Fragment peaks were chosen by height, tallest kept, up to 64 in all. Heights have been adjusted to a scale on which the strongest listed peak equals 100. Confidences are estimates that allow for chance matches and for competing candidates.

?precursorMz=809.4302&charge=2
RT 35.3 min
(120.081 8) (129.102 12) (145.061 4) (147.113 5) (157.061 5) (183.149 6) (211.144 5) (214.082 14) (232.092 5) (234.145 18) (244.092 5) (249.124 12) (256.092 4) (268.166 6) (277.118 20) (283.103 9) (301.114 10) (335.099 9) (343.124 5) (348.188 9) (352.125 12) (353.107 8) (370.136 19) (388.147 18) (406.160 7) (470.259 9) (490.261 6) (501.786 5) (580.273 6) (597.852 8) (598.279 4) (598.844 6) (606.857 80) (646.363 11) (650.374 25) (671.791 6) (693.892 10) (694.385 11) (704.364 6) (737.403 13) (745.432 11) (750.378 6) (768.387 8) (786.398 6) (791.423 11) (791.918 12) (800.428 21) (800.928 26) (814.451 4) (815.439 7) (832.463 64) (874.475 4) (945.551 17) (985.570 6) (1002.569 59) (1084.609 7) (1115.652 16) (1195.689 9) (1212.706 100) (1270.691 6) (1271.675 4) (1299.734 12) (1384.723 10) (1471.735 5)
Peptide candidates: {"GSSSSPLGISVRAANSK": "99%"}
Modified residues: none; Backbone bonds with an ion: 14 of 16; Protein: Cerebellin-4 (CBLN4, Q9NTU7); Residues: 54-70; Species: Homo sapiens; Observed mass: 1616.846 Da; Order not fixed by the main ion series: G1-S2
Assigned peaks: 147.11 is y(1) | 234.15 is y(2) | 348.19 is y(3) | 490.26 is y(5) | 646.36 is y(6) | 745.43 is y(7) | 832.46 is y(8) | 945.55 is y(9) | 1002.57 is y(10) | 501.79 is y(10)++ | 1115.65 is y(11) | 1212.71 is y(12) | 606.86 is y(12)++ | 1299.73 is y(13) | 650.37 is y(13)++ | 693.89 is y(14)++ | 737.40 is y(15)++ | 145.06 is b(2) | 232.09 is b(3) | 406.16 is b(5) | 786.40 is b(9) | 1384.72 is b(15) | 129.10 is y(1)-H2O | 814.45 is y(8)-H2O | 815.44 is y(8)-NH3 | 1195.69 is y(12)-NH3 | 597.85 is y(12)-H2O++ | 214.08 is b(3)-H2O | 301.11 is b(4)-H2O | 388.15 is b(5)-H2O | 598.28 is b(7)-H2O | 768.39 is b(9)-H2O | 800.43 is parent-H2O++ | 183.15 is int. PL-CO | 211.14 is int. PL | 268.17 is int. PLG | 800.93 is parent-H2O++ iso1

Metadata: Sample from Homo sapiens. Proteins were cut into peptides with trypsin. The fragments were produced by HCD.